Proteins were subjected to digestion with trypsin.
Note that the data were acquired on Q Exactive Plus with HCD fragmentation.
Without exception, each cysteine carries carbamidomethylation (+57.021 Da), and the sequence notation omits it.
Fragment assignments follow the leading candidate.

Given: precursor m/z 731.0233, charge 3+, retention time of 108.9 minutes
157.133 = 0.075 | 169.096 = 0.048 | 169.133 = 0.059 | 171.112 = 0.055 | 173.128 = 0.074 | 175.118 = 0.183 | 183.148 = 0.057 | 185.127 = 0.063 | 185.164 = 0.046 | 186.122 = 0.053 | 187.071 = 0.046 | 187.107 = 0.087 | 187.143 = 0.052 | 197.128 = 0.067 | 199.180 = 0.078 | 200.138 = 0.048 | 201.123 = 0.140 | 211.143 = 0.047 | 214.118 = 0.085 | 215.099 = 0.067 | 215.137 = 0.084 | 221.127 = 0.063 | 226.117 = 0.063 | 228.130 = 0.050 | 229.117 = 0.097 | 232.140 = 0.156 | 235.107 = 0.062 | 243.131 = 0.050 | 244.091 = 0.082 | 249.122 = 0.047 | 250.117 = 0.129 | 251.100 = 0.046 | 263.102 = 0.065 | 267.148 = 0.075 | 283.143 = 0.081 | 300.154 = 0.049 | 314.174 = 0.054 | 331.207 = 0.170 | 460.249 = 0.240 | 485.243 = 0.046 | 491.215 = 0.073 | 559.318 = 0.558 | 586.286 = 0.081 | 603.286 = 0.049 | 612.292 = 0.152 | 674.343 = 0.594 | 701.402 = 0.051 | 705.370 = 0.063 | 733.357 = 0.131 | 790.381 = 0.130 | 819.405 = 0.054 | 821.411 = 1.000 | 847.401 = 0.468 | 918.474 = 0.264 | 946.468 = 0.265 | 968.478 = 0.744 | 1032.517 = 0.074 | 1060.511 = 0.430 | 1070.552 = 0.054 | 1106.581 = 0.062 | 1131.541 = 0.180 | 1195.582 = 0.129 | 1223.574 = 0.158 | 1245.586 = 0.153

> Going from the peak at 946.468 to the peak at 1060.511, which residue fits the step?
With a residue mass of 114.043, asparagine (N) matches the gap of 114.043.

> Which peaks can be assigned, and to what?
175.118 → y1
232.140 → y2
331.207 → y3
460.249 → y4
559.318 → y5
674.343 → y6
821.411 → y7
968.478 → y8
1131.541 → y9
1245.586 → y10
485.243 → b4
586.286 → b5
733.357 → b6
790.381 → b7
847.401 → b8
946.468 → b9
1060.511 → b10
1223.574 → b11
612.292 → b11++
603.286 → b11-H2O++
819.405 → a8
918.474 → a9
1032.517 → a10
1195.582 → a11
186.122 → int. VN-CO
201.123 → int. VE-CO
214.118 → int. VN
221.127 → int. TF-CO
229.117 → int. VE
235.107 → int. FD-CO
249.122 → int. TF
263.102 → int. FD
491.215 → int. FDVE

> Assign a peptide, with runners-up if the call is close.
- AREQTFGGVNYFFDVEVGR: 0.99

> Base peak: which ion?
Peak m/z 821.411 -> y7: the last 7 residues (FDVEVGR), charge 1+.